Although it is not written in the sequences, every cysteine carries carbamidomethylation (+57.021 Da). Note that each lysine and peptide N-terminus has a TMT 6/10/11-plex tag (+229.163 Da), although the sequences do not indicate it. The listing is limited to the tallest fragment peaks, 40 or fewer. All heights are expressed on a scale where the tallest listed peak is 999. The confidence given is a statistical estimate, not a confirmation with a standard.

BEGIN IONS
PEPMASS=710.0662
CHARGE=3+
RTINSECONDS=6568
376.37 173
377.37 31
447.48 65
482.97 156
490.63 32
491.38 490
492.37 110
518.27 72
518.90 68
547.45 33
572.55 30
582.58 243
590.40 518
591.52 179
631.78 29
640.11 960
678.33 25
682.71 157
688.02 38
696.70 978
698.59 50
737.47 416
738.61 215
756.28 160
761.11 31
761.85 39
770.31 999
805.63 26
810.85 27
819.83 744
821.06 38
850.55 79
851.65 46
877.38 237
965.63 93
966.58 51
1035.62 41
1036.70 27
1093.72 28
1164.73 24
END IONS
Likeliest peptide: VHLAENAAQDLFVDK [very high]
Modified residues: only the fixed ones
Error: +1.8 ppm
Explained intensity: 91%
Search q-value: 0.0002
Source protein: Ubiquitin hydrolase (PAPYR_2143, A0ABQ8UTZ8)
Protein's organism: Paratrimastix pyriformis
Measured neutral mass: 2127.177 Da
Ions assigned: 376.37 y1, 491.38 y2, 590.40 y3, 737.47 y4, 850.55 y5, 965.63 y6, 1093.72 y7, 547.45 y7²⁺, 1164.73 y8, 447.48 b6²⁺, 482.97 b7²⁺, 1035.62 b8, 518.27 b8²⁺, 582.58 b9²⁺, 640.11 b10²⁺, 696.70 b11²⁺, 770.31 b12²⁺, 819.83 b13²⁺, 877.38 b14²⁺, 761.11 b12-H2O²⁺, 377.37 y1 13C, 492.37 y2 13C, 591.52 y3 13C, 738.61 y4 13C, 851.65 y5 13C, 966.58 y6 13C, 1036.70 b8 13C

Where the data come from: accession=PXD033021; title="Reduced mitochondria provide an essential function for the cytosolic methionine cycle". This sample is of Paratrimastix pyriformis origin. Sample details: material: cells; tmt channels: differential centrifugation subcellular fractions (LOPIT). Cleavage enzyme: trypsin. Fragmentation: CID; instrument: Orbitrap Fusion. Expect fragment mass errors of up to 0.5 m/z.